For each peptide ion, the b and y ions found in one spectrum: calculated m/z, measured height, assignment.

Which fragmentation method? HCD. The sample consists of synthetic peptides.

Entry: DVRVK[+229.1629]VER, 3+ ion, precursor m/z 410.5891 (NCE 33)
add_peak(175.119, 71) y1+
add_peak(215.103, 12) b2+
add_peak(304.162, 6) y2+
add_peak(371.204, 18) b3+
add_peak(380.748, 35) y4++
add_peak(403.230, 12) y3+
add_peak(414.269, 18) b5++
add_peak(430.282, 100) y5++
add_peak(463.803, 24) b6++
add_peak(528.324, 41) b7++

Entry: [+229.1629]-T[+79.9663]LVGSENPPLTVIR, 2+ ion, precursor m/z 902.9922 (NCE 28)
add_peak(175.119, 57) y1+
add_peak(288.203, 12) y2+
add_peak(387.271, 11) y3+
add_peak(411.184, 83) b1+
add_peak(488.319, 17) y4+
add_peak(524.268, 19) b2+
add_peak(623.337, 69) b3+
add_peak(680.358, 20) b4+
add_peak(698.456, 9) y6+
add_peak(795.509, 100) y7+
add_peak(896.433, 20) b6+
add_peak(909.552, 48) y8+
add_peak(1010.476, 48) b7+
add_peak(1038.594, 11) y9+
add_peak(1125.626, 14) y10+
add_peak(1182.648, 83) y11+
add_peak(1281.716, 36) y12+
add_peak(1317.665, 6) b10+
add_peak(1394.800, 46) y13+

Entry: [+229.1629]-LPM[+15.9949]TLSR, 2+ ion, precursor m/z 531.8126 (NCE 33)
add_peak(175.119, 35) y1+
add_peak(262.151, 3) y2+
add_peak(343.254, 100) b1+
add_peak(360.689, 6) y6++
add_peak(375.235, 8) y3+
add_peak(440.307, 1) b2+
add_peak(476.283, 4) y4+
add_peak(587.342, 4) b3+
add_peak(688.390, 7) b4+
add_peak(720.371, 24) y6+
add_peak(801.474, 5) b5+
add_peak(888.506, 3) b6+

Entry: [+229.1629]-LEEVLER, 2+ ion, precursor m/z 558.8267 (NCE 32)
add_peak(175.119, 100) y1+
add_peak(304.162, 4) y2+
add_peak(343.254, 16) b1+
add_peak(417.246, 4) y3+
add_peak(472.297, 18) b2+
add_peak(516.314, 24) y4+
add_peak(601.339, 46) b3+
add_peak(645.357, 17) y5+
add_peak(700.408, 64) b4+
add_peak(774.399, 24) y6+
add_peak(813.492, 55) b5+
add_peak(942.535, 66) b6+

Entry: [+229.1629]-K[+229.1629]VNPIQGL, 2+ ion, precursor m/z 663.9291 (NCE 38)
add_peak(132.102, 9) y1+
add_peak(189.123, 4) y2+
add_peak(317.182, 9) y3+
add_peak(449.300, 87) b4++
add_peak(505.842, 100) b5++
add_peak(527.319, 7) y5+
add_peak(569.871, 71) b6++
add_peak(587.428, 18) b1+
add_peak(598.382, 18) b7++
add_peak(686.497, 9) b2+
add_peak(800.539, 37) b3+
add_peak(897.592, 5) b4+
add_peak(1010.676, 14) b5+

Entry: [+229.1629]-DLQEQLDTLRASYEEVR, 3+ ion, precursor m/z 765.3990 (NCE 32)
add_peak(175.119, 35) y1+
add_peak(274.187, 100) y2+
add_peak(345.197, 16) b1+
add_peak(403.230, 12) y3+
add_peak(458.281, 8) b2+
add_peak(505.257, 2) y8++
add_peak(532.273, 2) y4+
add_peak(561.799, 1) y9++
add_peak(586.340, 13) b3+
add_peak(612.323, 89) y10++
add_peak(669.836, 3) y11++
add_peak(695.336, 3) y5+
add_peak(715.382, 17) b4+
add_peak(721.396, 8) b10++
add_peak(726.378, 2) y12++
add_peak(756.915, 4) b11++
add_peak(782.368, 9) y6+
add_peak(790.407, 15) y13++
add_peak(800.431, 5) b12++
add_peak(843.441, 10) b5+
add_peak(853.405, 11) y7+
add_peak(854.929, 5) y14++
add_peak(881.962, 4) b13++
add_peak(918.958, 5) y15++
add_peak(946.484, 18) b14++
add_peak(956.525, 4) b6+
add_peak(975.500, 13) y16++
add_peak(1011.005, 70) b15++
add_peak(1060.539, 11) b16++
add_peak(1071.552, 26) b7+
add_peak(1172.600, 2) b8+

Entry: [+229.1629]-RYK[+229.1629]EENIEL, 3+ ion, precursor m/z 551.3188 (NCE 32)
add_peak(132.102, 52) y1+
add_peak(193.639, 5) b1++
add_peak(261.145, 5) y2+
add_peak(518.321, 14) b4++
add_peak(552.311, 19) y7++
add_peak(582.843, 19) b5++
add_peak(639.864, 100) b6++
add_peak(696.406, 48) b7++
add_peak(760.927, 90) b8++